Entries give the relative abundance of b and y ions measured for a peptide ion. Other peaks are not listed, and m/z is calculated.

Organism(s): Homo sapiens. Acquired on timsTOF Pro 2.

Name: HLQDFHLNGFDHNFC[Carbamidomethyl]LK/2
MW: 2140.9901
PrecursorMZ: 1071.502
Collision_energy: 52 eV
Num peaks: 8
379.2088 649 b3
420.2275 889 y3
494.2358 440 b4
641.3042 869 b5
778.3631 230 b6
818.3978 999 y6
891.4471 549 b7
1324.6069 769 b11

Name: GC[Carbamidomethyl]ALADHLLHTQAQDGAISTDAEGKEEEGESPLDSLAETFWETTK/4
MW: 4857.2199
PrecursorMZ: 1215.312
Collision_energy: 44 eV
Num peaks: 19
402.1806 416 b4
478.2508 394 y4
659.3221 779 b12++
664.3301 272 y5
811.3985 651 y6
819.4065 620 y14++
844.8941 984 b16++
862.9225 666 y15++
912.4462 318 y7
936.9547 991 b18++
1041.4888 840 y8
1088.5305 545 b10
1112.5259 401 y9
1189.5782 530 b11
1217.0586 999 b24++
1342.1165 560 y24++
1427.6689 416 y12
1450.1538 68 y26++
1474.6699 666 b28++

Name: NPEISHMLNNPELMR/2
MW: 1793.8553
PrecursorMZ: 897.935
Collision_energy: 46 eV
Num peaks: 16
341.1456 559 b3
419.2435 874 y3
454.2296 388 b4
541.2617 999 b5
548.2861 322 y4
645.3389 664 y5
678.3206 651 b6
759.3818 592 y6
809.3610 532 b7
873.4247 644 y7
922.4451 394 b8
986.5088 690 y8
1117.5493 670 y9
1254.6082 736 y10
1341.6403 486 y11
1454.7242 138 y12

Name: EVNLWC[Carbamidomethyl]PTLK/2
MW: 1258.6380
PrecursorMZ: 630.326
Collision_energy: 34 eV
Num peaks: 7
456.2453 840 b4
458.2973 999 y4
618.3279 541 y5
642.3246 672 b5
804.4073 906 y6
917.4913 672 y7
1031.5343 635 y8

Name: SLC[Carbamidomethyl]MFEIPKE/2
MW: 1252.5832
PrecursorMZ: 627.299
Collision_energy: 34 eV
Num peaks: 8
276.1554 546 y2
373.2082 999 y3
486.2922 376 y4
615.3348 488 y5
762.4033 505 y6
768.3055 488 b6
893.4437 517 y7
1053.4744 294 y8

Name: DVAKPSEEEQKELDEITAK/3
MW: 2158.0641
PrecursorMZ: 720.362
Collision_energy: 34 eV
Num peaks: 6
561.3243 265 y5
727.3621 734 b7
789.4352 628 y7
799.8809 999 b14++
873.4256 749 y15++
918.4778 439 y8

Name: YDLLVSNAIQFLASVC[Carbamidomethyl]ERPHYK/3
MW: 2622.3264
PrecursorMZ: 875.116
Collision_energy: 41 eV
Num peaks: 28
279.0975 870 b2
392.1816 950 b3
447.2350 292 y3
505.2657 613 b4
544.2878 757 y4
604.3341 806 b5
623.8035 504 y10++
700.3889 425 y5
753.8798 544 y12++
817.9090 692 y13++
829.4315 594 y6
874.4510 475 y14++
876.4462 341 b8
909.9696 410 y15++
966.9911 564 y16++
989.4622 366 y7
989.5302 410 b9
1010.5071 999 y17++
1060.0413 777 y18++
1088.5305 49 y8
1116.5834 524 y19++
1117.5887 410 b10
1173.1254 524 y20++
1175.5626 490 y9
1230.6388 564 y21++
1246.5997 559 y10
1264.6572 247 b11
1359.6838 302 y11

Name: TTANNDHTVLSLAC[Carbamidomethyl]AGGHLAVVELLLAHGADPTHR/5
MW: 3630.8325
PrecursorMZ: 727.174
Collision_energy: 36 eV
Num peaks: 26
388.1827 22 b4
445.7150 203 y8++
510.2783 999 y4
537.7756 20 y10++
577.7755 288 b11++
625.3052 288 y5
650.8597 349 y12++
753.3638 576 y7
754.3115 96 b7
814.4494 260 y15++
849.9680 222 y16++
890.4227 340 y8
954.4276 185 b9
961.4598 124 y9
967.4629 161 b19++
975.0394 135 y18++
1003.5502 146 y19++
1032.0609 308 y20++
1052.5156 273 b21++
1067.5116 50 b10
1067.5795 273 y21++
1074.5439 299 y10
1154.5437 140 b11
1166.5712 264 b23++
1223.1132 159 b24++
1338.6648 102 b13

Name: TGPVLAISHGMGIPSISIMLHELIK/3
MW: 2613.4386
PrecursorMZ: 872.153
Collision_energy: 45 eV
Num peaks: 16
502.3235 78 y4
542.3152 625 y9++
561.2922 999 b12++
617.8343 709 b13++
639.3824 754 y5
652.4028 145 b7
690.8996 764 y12++
883.5070 184 y7
938.5128 631 y17++
996.5911 675 y8
1038.5708 346 y19++
1083.6230 419 y9
1121.5771 117 b12
1234.6613 865 b13
1283.7391 430 y11
1418.7461 324 b15

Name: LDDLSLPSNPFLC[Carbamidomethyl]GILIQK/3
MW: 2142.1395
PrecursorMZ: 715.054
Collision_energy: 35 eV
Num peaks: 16
344.1452 352 b3
388.2554 999 y3
501.3395 383 y4
544.2613 430 b5
594.8441 497 y10++
651.8655 678 y11++
671.4451 321 y6
695.3816 326 y12++
743.9080 658 y13++
831.4757 626 y7
841.4302 316 b8
944.5598 725 y8
955.4731 331 b9
1091.6282 150 y9
1188.6809 47 y10
1199.5942 471 b11

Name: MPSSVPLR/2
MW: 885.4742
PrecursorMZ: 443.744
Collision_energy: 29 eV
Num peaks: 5
385.2558 704 y3
484.3242 999 y4
571.3562 603 y5
658.3882 610 y6
755.4410 724 y7

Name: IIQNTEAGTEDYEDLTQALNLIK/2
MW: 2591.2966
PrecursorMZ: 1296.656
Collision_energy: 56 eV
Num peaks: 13
487.3239 999 y4
570.3246 640 b5
600.4079 170 y5
671.4450 259 y6
699.3672 417 b6
770.4043 323 b7
799.5036 405 y7
900.5513 411 y8
928.4734 341 b9
1013.6354 535 y9
1057.5160 529 b10
1128.6624 394 y10
1535.7952 112 y13

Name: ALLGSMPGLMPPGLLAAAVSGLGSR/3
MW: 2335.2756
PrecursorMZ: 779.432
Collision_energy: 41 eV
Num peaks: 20
442.2660 483 b5
489.2780 470 y5
501.2906 241 y11++
573.3065 279 b6
576.3100 429 y6
634.8697 999 y14++
670.3593 291 b7
675.3784 512 y7
683.3961 479 y15++
746.4155 100 y8
817.4526 316 y9
840.4648 212 b9
882.4955 529 y19++
888.4897 533 y10
971.5052 142 b10
1001.5738 187 y11
1068.5580 133 b11
1222.6323 196 b13
1268.7321 258 y14
1335.7163 549 b14

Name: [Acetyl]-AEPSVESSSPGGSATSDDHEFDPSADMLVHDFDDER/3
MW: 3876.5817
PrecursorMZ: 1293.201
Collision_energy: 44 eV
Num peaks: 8
427.1823 740 b4
534.2155 704 y4
796.3108 934 y6
823.8594 920 y14++
933.3697 431 y7
1145.4713 690 y19++
1145.5222 302 y9
1246.5007 999 y21++